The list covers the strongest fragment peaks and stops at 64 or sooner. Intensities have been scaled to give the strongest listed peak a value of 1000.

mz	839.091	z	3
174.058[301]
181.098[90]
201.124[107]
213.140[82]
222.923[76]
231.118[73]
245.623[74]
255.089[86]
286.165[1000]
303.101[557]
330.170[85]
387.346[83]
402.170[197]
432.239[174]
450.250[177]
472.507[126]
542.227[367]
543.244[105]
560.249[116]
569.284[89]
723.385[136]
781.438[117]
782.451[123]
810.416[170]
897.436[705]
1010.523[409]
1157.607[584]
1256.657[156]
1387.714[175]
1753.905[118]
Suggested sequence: (ac)-MEVTGISAPTVMVFISSSLNSFR 99%
Modified residues: acetylation on the N-terminus
Formula: C111H179N27O35S2
Share of listed intensity explained: 61%
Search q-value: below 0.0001
From protein: Tubulin-folding cofactor B (Tbcb, Q9D1E6)
Protein positions: 1-23
Taxon: Mus musculus
Neutral mass: 2514.251 Da
Residues whose order the peaks leave open: T4-G5, I6-V11, S18-R23
Annotation: 174.058 b1+, 201.124 int VT, 231.118 int VM, 303.101 b2+, 402.170 b3+, 542.227 b5-H2O+, 560.249 b5+, 723.385 y6+, 810.416 y7+, 897.436 y8+, 1010.523 y9+, 1157.607 y10+, 1256.657 y11+, 1387.714 y12+

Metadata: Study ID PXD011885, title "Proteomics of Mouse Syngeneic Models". The sample was obtained from Mus musculus. Sample details: strain: A20; tumor type: B cell lymphoma; extract: membrane-enriched fraction. Protease: trypsin. Instrument: Q Exactive, HCD.